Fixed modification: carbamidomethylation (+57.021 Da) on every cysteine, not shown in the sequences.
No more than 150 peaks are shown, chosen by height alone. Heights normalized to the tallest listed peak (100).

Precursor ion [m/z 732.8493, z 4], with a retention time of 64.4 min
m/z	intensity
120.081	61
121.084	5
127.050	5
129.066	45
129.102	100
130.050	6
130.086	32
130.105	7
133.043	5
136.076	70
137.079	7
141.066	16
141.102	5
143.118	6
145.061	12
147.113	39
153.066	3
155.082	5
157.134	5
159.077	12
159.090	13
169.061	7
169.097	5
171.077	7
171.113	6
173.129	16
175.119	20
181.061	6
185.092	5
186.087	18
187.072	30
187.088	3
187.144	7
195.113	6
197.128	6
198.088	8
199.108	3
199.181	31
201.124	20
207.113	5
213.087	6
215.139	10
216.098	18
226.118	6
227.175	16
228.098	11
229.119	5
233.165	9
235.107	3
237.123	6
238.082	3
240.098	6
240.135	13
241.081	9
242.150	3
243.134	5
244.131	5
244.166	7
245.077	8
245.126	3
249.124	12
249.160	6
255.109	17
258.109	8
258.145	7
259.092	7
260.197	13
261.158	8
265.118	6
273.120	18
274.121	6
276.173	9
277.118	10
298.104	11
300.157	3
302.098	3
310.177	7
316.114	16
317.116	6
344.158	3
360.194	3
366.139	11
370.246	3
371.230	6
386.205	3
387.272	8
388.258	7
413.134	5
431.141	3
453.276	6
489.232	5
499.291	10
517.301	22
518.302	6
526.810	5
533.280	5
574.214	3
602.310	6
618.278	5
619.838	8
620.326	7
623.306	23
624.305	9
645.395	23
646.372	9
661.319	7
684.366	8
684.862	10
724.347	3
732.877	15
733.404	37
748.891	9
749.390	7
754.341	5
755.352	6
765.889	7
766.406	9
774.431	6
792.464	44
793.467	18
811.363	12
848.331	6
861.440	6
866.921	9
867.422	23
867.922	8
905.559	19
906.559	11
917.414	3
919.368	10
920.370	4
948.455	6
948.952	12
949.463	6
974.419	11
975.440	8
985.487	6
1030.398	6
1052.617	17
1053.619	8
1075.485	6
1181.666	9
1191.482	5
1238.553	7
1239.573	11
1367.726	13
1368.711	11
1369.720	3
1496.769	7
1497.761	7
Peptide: GAGSQADDEKGTSDIEGEEFLFKEQLK
Confidence: 0.99
Calculated monoisotopic mass: 2927.3672 Da | Mass error: +0.3 ppm | Protein: Hydrolase, TatD family (TDE_2029, Q73L36) | Protein positions: 117-143
Identified fragments:
- y1 +K, 147.11
- y2 +L, 260.20
- y3 +Q, 388.26
- y4 +E, 517.30
- y5 +K, 645.40
- y6 +F, 792.46
- y7 +L, 905.56
- y7++, 453.28
- y8 +F, 1052.62
- y8++, 526.81
- y9 +E, 1181.67
- y11 +GE, 1367.73
- y11++, 684.37
- y12 +E, 1496.77
- y12++, 748.89
- y17++, 985.49
- b2 +GA, 129.07
- b3 +G, 186.09
- b4 +S, 273.12
- y1-H2O, 129.10
- y1-NH3, 130.09
- y3-H2O, 370.25
- y3-NH3, 371.23
- y4-H2O, 499.29
- b4-H2O, 255.11
- a4, 245.13
- int AGS-H2O, 198.09
- int AGS, 216.10
- int EGE-H2O, 298.10
- int IEG, 300.16
- int ADD, 302.10
- int EGE, 316.11
- int AGSQ, 344.16
- int KEQ, 386.21
- int ADDE, 431.14
- int LFKE, 518.30
- Imm-F, 120.08
- Imm-F isotope, 121.08
- y1-H2O isotope, 130.11
- b4 isotope, 274.12
- int EGE isotope, 317.12
- y11++ isotope, 684.86
- y12++ isotope, 749.39
- y6 isotope, 793.47
- y7 isotope, 906.56
- y8 isotope, 1053.62
- y12 isotope, 1497.76

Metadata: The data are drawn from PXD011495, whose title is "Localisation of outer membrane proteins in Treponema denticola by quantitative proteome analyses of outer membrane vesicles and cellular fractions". Organism: Treponema denticola ATCC 35405. Peptides were generated by digestion with trypsin. Instrument: Q Exactive (fragmentation by HCD).